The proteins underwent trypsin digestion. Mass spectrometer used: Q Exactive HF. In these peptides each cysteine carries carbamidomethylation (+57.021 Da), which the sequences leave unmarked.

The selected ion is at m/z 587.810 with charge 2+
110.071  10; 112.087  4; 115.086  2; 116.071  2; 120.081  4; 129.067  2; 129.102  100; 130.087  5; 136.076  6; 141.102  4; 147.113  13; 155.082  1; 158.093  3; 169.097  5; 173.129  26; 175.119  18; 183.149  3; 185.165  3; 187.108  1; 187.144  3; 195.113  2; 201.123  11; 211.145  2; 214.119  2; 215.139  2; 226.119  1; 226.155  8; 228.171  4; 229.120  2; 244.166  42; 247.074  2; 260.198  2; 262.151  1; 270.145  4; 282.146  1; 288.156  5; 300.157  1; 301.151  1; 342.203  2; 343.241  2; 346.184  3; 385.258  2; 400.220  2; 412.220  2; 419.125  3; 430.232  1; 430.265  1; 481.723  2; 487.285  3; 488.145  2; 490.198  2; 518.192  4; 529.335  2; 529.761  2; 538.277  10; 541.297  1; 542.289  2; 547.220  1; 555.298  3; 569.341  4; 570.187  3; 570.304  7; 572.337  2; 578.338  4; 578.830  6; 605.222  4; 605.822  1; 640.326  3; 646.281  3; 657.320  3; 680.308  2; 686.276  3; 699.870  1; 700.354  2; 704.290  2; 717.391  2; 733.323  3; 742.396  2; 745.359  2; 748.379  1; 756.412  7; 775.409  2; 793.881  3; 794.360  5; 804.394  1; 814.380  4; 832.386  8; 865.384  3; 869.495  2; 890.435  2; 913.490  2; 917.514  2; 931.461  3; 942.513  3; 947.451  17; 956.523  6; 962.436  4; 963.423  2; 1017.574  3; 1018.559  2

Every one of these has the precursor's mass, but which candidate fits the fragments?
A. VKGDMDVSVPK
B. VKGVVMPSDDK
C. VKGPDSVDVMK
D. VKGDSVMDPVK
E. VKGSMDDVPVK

A, which is VKGDMDVSVPK.

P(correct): 0.99
Annotation: 129.102 y1-H2O+ | 244.166 y2+ | 947.451 y9+ | 147.113 y1+ | 538.277 y10++ | 832.386 b8+ | 226.155 y2-H2O+ | 130.087 y1-NH3+ | 228.171 b2+ | 814.380 b8-H2O+ | 419.125 int. GDMD | 646.281 b6+ | 931.461 b9+ | 529.761 y10-NH3++ | 775.409 y7+ | 529.335 y5+ | 211.145 b2-NH3+ | 745.359 b7+ | 890.435 y8+ | 400.220 b4+ | 804.394 a8+ | 430.265 y4+ | 301.151 int. KGD